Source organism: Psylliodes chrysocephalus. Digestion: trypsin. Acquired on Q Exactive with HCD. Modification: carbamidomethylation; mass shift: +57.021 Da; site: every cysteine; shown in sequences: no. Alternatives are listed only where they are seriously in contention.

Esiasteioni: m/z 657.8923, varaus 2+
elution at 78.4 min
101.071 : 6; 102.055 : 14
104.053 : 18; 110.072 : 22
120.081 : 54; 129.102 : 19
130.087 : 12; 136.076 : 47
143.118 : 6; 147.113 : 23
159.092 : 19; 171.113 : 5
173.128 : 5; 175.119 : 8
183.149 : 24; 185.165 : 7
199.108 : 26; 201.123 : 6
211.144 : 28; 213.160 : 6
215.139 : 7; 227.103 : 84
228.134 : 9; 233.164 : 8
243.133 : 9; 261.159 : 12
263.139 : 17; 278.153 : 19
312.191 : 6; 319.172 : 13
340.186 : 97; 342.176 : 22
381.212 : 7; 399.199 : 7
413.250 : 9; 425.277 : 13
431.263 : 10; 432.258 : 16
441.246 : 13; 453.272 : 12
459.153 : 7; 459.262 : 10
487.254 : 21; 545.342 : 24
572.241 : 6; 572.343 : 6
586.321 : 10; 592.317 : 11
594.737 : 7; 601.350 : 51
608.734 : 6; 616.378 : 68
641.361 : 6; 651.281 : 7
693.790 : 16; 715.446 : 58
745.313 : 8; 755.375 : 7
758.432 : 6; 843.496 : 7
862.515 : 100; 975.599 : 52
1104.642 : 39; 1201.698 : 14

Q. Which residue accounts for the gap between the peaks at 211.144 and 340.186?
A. Spacing 129.042 -> glutamate (E), residue mass 129.043.

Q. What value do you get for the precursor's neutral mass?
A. 1313.770 Da, where the mass equals 2 times (m/z − 1.00728).

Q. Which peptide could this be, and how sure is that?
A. IPEIFVAIISGR
Confidence in the match: very strong, 99%

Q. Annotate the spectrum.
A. 862.515 y8, 340.186 b3, 227.103 int PE, 616.378 y6, 715.446 y7, 120.081 imm F, 975.599 y9, 601.350 y11++, 1104.642 y10, 211.144 b2, 199.108 int PE-CO, 545.342 y5, 183.149 a2, 487.254 int PEIF, 432.258 y4, 1201.698 y11, 102.055 imm E, 425.277 a4, 319.172 y3, 453.272 b4, 261.159 int IF, 431.263 int IFVA, 586.321 int PEIFV, 243.133 int EI, 175.119 y1, 233.164 int IF-CO, 215.139 int EI-CO, 201.123 int IS, 312.191 a3, 143.118 int VA-CO, 173.128 int IS-CO, 171.113 int VA

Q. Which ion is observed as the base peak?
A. Ion y8 is the peak at m/z 862.515: the last 8 residues (FVAIISGR), charge 1+.

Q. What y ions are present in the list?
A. y1, y3, y4, y5, y6, y7, y8, y9, y10 and y11.

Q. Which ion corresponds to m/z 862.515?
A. m/z 862.515 = y8; the last 8 residues (FVAIISGR), charge 1+.

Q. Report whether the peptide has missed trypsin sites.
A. None were missed.